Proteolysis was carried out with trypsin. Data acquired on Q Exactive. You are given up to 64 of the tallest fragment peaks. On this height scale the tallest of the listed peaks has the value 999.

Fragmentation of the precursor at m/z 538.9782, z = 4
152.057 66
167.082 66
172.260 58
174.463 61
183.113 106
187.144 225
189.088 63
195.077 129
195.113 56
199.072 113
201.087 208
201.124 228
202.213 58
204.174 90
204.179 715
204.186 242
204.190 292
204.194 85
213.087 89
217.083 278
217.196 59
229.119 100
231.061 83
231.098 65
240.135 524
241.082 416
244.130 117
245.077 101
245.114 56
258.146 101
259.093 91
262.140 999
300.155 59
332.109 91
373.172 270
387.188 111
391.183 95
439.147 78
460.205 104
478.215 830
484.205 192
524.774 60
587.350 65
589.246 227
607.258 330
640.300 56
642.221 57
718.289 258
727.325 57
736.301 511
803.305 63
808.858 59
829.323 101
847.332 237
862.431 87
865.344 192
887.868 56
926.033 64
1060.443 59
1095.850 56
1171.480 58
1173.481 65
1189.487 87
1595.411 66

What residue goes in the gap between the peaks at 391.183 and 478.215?
Observed difference: 87.032. Matching residue: serine (S). Residue mass: 87.032.

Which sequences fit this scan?
EKEDKDDEAEVEEESEDK [99%]

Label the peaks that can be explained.
y2 = 262.140; y3 = 391.183; y4 = 478.215; y5 = 607.258; y6 = 736.301; y7 = 865.344; b2 = 258.146; b3 = 387.188; b6(2+) = 373.172; b9 = 1060.443; b10 = 1189.487; y2-18 = 244.130; y2-17 = 245.114; y4-18 = 460.205; y4-17(2+) = 231.098; y5-18 = 589.246; y6-18 = 718.289; y7-18 = 847.332; b2-18 = 240.135; b4-18 = 484.205; b6-18 = 727.325; b10-18 = 1171.480; int(ES-28) = 189.088; int(ES-18) = 199.072; int(EA) = 201.087; int(EV-28) = 201.124; int(ES) = 217.083; int(EV) = 229.119; int(DD) = 231.061; int(EE-18) = 241.082; int(ED) = 245.077; int(EE) = 259.093; int(AEV) = 300.155; int(SED) = 332.109

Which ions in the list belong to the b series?
b2, b3, b6, b9 and b10.